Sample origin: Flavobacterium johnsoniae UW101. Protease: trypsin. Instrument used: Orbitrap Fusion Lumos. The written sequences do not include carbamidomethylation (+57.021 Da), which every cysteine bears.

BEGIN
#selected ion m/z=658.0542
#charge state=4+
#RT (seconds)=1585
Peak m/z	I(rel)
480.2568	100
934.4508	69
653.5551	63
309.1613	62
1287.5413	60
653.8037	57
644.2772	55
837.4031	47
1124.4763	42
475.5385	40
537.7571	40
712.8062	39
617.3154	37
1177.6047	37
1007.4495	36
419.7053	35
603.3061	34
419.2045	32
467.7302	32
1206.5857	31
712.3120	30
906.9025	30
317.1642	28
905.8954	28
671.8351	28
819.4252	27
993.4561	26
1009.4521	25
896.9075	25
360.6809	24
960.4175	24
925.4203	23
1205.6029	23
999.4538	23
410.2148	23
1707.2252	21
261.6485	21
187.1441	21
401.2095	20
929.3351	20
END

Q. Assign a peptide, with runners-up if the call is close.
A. HRNPQSVDGTIHYDGN(deam)GYHFTGR
Match probability: 0.98

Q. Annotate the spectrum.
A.
* 480.2568 = y4+
* 617.3154 = y5+
* 309.1613 = y5++
* 837.4031 = y7+
* 419.2045 = y7++
* 1009.4521 = y9+
* 1124.4763 = y10+
* 1287.5413 = y11+
* 644.2772 = y11++
* 712.8062 = y12++
* 475.5385 = y12+++
* 905.8954 = y16++
* 317.1642 = b5++
* 360.6809 = b6++
* 819.4252 = b7+
* 410.2148 = b7++
* 934.4508 = b8+
* 467.7302 = b8++
* 1205.6029 = b11+
* 603.3061 = b11++
* 671.8351 = b12++
* 896.9075 = b16++
* 925.4203 = b17++
* 401.2095 = b7-H2O++
* 537.7571 = b10-H2O++
* 1177.6047 = a11+
* 653.5551 = parent-H2O++++
* 653.8037 = parent-NH3++++